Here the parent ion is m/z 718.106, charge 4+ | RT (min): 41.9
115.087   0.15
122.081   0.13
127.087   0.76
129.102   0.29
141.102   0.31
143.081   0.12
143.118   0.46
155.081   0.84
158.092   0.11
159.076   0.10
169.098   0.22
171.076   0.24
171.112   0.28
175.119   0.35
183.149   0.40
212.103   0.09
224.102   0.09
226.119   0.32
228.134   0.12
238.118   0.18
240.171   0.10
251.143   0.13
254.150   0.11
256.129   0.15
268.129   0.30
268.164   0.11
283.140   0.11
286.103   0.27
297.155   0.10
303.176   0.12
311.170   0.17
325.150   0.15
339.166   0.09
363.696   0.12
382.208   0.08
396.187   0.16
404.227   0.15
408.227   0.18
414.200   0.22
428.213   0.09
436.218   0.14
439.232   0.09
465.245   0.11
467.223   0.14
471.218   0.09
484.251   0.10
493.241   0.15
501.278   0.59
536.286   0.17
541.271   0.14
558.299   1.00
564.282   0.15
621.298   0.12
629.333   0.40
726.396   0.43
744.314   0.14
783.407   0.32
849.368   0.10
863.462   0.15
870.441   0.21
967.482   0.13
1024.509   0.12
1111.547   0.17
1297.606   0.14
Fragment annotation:
175.119,y1
303.176,y3
404.227,y4
501.278,y5
251.143,y5(2+)
558.299,y6
629.333,y7
726.396,y8
363.696,y8(2+)
783.407,y9
870.441,y10
967.482,y11
484.251,y11(2+)
1024.509,y12
1111.547,y13
1297.606,y15
171.112,b2
863.462,b10
158.092,y1-NH3
541.271,y6-NH3
254.150,b3-H2O
311.170,b4-H2O
408.227,b5-H2O
143.118,a2
127.087,internal GP-CO
141.102,internal PA-CO
143.081,internal P(+15.99)G-CO
155.081,internal GP
159.076,internal TG
169.098,internal PA
171.076,internal P(+15.99)G
226.119,internal GPA
238.118,internal TGP-H2O
256.129,internal TGP
268.129,internal GPP(+15.99)
268.164,internal GPI
283.140,internal GPAG
286.103,internal P(+15.99)GD
297.155,internal PAGA
325.150,internal GPP(+15.99)G
339.166,internal P(+15.99)GPA
396.187,internal P(+15.99)GPAG
414.200,internal P(+15.99)GDK
436.218,internal PP(+15.99)GPA
467.223,internal P(+15.99)GPAGA
471.218,internal P(+15.99)GDKG
493.241,internal PP(+15.99)GPAG
Top hit: GLTGPIGPP(+15.99)GPAGAP(+15.99)GDKGESGPSGPAGPTGAR
Conf.: outside chance, 30%
Not ruled out: other [favoured, 70%]

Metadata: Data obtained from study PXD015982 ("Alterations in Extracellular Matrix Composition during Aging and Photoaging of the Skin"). Material from Homo sapiens was analysed. The study examines how intrinsic aging and photoaging change the proteomic composition of the human dermal extracellular matrix. Skin from six donors in two groups (likely young and aged) was sampled at the hip, the inner arm (sun-protected) and the forearm (sun-exposed). Each sample was split into sequential cellular, soluble ECM and insoluble ECM fractions, which were analysed separately. Conditions of this sample: material: skin, inner arm (sun-protected); extract: insoluble ECM fraction (CNBr digest). Proteolysis was carried out with trypsin. MS instrument: LTQ Orbitrap Velos.